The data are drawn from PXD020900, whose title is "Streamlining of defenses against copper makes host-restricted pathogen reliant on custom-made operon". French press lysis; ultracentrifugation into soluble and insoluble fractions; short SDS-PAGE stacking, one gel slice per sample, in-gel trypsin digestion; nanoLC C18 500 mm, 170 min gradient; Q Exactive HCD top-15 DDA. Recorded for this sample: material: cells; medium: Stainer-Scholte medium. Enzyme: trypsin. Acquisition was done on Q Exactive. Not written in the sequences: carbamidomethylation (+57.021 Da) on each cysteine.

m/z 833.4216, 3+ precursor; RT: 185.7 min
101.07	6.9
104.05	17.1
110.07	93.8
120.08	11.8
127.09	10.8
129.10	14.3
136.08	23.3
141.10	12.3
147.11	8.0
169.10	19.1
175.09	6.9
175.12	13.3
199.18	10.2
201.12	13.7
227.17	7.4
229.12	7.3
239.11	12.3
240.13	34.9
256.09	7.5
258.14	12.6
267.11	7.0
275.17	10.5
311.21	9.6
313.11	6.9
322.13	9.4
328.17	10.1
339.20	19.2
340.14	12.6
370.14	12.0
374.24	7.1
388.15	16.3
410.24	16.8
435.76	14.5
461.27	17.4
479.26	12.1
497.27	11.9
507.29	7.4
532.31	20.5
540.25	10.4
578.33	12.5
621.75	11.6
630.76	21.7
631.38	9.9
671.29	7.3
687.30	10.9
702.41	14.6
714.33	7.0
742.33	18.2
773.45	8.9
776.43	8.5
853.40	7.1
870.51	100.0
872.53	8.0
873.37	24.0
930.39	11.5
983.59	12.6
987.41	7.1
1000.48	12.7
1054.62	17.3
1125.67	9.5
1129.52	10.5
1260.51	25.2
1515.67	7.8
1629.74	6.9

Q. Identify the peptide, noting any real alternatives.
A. GGGRPDMAMGGGTDLAALPAAVASVQK 0.99

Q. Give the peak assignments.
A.
ion	m/z
immonium Q	101.07
immonium M	104.05
y1-H2O	129.10
internal PA-CO	141.10
y1	147.11
internal PA	169.10
internal DL-CO	201.12
internal DL	229.12
internal PAA	240.13
y2-NH3	258.14
y2	275.17
b4	328.17
internal PAAV	339.20
y3	374.24
internal PAAVA	410.24
y9++	435.76
y4	461.27
internal PAAVAS	497.27
y5	532.31
b6	540.25
b14-H2O++	621.75
b14++	630.76
y6	631.38
b7	671.29
b15++	687.30
y7	702.41
b8	742.33
y8	773.45
y9	870.51
b9	873.37
b10	930.39
y10	983.59
b11	987.41
y11	1054.62
y12	1125.67
b14	1260.51
b17	1515.67

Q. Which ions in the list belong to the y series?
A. y1, y2, y3, y4, y5, y6, y7, y8, y9, y10, y11 and y12.

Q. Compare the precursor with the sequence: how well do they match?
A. The calculated m/z comes out at 833.4212, for an error of +0.5 ppm.

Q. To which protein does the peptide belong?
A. Alanine--tRNA ligase (alaS, Q7WHL6), residues 842 to 868.

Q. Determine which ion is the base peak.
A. That's y9 at m/z 870.51, in other words the last 9 residues (PAAVASVQK), charge 1+.